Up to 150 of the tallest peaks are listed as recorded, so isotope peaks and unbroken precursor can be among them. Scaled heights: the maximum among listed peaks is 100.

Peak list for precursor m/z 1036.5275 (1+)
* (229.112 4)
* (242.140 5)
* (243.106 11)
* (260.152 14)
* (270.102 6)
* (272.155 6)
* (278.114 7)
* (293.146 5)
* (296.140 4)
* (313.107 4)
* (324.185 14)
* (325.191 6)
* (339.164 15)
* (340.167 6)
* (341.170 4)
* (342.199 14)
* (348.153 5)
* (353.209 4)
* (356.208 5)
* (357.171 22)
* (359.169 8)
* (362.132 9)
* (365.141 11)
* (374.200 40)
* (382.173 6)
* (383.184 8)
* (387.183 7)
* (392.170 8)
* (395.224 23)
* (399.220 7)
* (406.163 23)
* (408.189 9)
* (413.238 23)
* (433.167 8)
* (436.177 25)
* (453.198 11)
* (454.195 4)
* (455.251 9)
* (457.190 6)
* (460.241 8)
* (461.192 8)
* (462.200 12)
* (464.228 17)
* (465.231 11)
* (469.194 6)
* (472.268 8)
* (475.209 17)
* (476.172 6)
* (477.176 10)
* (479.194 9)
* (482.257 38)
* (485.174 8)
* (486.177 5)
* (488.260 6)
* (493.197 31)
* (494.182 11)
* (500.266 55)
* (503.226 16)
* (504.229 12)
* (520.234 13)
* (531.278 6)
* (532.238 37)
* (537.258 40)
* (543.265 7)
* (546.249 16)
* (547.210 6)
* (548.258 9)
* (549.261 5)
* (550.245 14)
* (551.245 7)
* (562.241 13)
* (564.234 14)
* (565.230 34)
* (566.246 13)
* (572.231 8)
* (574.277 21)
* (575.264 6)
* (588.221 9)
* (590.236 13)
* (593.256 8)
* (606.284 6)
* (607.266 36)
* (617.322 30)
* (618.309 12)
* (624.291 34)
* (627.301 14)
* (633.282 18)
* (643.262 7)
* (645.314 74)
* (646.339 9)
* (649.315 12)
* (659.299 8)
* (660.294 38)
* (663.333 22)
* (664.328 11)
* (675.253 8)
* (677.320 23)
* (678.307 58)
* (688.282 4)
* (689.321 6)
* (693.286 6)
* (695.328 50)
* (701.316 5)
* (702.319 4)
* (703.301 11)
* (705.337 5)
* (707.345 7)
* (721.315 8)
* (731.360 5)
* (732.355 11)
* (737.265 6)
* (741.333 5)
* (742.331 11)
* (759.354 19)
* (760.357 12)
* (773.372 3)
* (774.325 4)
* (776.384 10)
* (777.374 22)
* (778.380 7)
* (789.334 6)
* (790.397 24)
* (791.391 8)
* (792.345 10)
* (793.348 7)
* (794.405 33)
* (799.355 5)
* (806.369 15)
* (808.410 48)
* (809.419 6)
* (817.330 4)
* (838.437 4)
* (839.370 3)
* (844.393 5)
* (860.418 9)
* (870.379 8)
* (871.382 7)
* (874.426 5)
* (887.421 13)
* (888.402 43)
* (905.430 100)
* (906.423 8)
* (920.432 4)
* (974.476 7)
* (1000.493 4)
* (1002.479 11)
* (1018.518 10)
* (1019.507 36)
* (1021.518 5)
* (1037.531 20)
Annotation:
- y3, 374.200
- y4, 537.258
- y5, 624.291
- y6, 695.328
- y7, 808.410
- b2, 229.112
- b3, 342.199
- b4, 413.238
- b5, 500.266
- b6, 663.333
- b7, 777.374
- b8, 905.430
- y4-NH3, 520.234
- y5-H2O, 606.284
- y5-NH3, 607.266
- y6-H2O, 677.320
- y6-NH3, 678.307
- y7-H2O, 790.397
- b4-H2O, 395.224
- b5-H2O, 482.257
- b6-H2O, 645.314
- b7-H2O, 759.354
- b8-H2O, 887.421
- b8-NH3, 888.402
- a5, 472.268
- precursor-H2O, 1018.518
- precursor-NH3, 1019.507
- NQ internal, 243.106
- IAS internal, 272.155
- YN internal, 278.114
- SYN internal, 365.141
- YNQ internal, 406.163
- ASYN internal, 436.177
- SYNQ internal, 493.197
- b6 isotope, 664.328
- b7-H2O isotope, 760.357
- b7 isotope, 778.380
- y7-H2O isotope, 791.391
- y7 isotope, 809.419
- b8 isotope, 906.423
Peptide matches:
1. EVIASYNQL, 99%
Monoisotopic mass: 1035.5237 Da
Share of listed intensity explained: 49%
Bond coverage: 7 of 8
Observed mass: 1035.520 Da
Residues whose order the peaks leave open: E1-V2

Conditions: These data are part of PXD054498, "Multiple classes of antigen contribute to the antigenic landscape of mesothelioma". Sample origin: Homo sapiens. Experimental condition: material: pleural effusion cells; clinical group: epithelioid malignant pleural mesothelioma; extract: HLA class I peptides (W6/32 immunoprecipitation). The spectra come from peptides that were not subjected to protease digestion. The mass spectrometer used for acquisition was Bruker Daltonics timsTOF series.